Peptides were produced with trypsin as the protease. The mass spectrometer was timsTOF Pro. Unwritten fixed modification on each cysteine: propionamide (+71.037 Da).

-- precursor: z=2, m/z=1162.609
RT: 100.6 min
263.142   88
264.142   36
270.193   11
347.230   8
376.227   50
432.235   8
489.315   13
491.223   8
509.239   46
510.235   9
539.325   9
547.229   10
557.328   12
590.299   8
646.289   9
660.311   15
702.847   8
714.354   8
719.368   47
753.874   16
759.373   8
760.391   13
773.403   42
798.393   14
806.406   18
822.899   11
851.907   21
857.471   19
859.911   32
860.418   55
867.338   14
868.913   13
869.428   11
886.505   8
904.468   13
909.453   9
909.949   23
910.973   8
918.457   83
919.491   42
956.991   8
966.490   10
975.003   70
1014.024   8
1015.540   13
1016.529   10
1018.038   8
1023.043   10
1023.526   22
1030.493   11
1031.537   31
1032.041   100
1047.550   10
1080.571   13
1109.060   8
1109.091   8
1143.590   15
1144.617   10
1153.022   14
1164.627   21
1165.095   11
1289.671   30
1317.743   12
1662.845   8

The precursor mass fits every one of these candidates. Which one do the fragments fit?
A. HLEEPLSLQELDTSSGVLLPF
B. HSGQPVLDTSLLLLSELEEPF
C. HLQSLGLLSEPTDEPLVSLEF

Result: A, HLEEPLSLQELDTSSGVLLPF.

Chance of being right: 99%
Explained peaks:
y2	263.14
y3	376.23
y4	489.32
b4	509.24
b6	719.37
b7	806.41
b8	919.49
b9	1047.55
b11	1289.67
b12++	702.85
b16++	868.91
b17++	918.46
b18++	975.00
b19++	1031.54
b4-H2O	491.22
b16-H2O++	859.91
b16-NH3++	860.42
b17-H2O++	909.45
b17-NH3++	909.95
b18-NH3++	966.49
b19-NH3++	1023.04